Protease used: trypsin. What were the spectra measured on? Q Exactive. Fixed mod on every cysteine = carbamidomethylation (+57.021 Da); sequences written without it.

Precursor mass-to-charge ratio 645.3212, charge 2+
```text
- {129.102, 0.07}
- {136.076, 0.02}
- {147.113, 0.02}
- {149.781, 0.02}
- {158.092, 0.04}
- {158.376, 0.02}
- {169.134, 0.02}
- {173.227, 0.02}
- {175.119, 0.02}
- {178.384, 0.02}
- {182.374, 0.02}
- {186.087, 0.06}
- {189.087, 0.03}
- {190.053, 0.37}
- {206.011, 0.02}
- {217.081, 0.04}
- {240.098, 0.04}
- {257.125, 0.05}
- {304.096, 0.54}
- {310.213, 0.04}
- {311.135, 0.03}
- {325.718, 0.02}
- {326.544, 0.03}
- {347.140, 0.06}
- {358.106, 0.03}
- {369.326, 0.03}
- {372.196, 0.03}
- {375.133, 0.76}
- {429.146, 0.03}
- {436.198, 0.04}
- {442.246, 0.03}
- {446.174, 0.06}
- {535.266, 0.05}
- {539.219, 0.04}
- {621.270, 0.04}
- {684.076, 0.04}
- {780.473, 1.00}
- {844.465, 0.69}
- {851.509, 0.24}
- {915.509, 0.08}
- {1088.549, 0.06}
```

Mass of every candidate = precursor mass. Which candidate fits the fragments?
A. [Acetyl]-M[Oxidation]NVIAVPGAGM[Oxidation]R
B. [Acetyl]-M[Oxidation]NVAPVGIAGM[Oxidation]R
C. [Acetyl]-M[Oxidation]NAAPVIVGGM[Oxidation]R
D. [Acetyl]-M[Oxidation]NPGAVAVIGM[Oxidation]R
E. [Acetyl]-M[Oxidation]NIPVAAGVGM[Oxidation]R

C, that is, [Acetyl]-M[Oxidation]NAAPVIVGGM[Oxidation]R.

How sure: very high, 99%
Peaks accounted for:
| m/z | ion |
|---|---|
| 158.092 | y1-NH3 |
| 175.119 | y1 |
| 186.087 | internal NA |
| 190.053 | b1 |
| 240.098 | b2-CH4SO |
| 257.125 | internal NAA |
| 304.096 | b2 |
| 310.213 | internal PVI |
| 311.135 | b3-CH4SO |
| 347.140 | a3 |
| 358.106 | b3-NH3 |
| 372.196 | y4-CH4SO |
| 375.133 | b3 |
| 429.146 | b4-NH3 |
| 436.198 | y4 |
| 446.174 | b4 |
| 535.266 | y5 |
| 780.473 | y8-CH4SO |
| 844.465 | y8 |
| 851.509 | y9-CH4SO |
| 915.509 | y9 |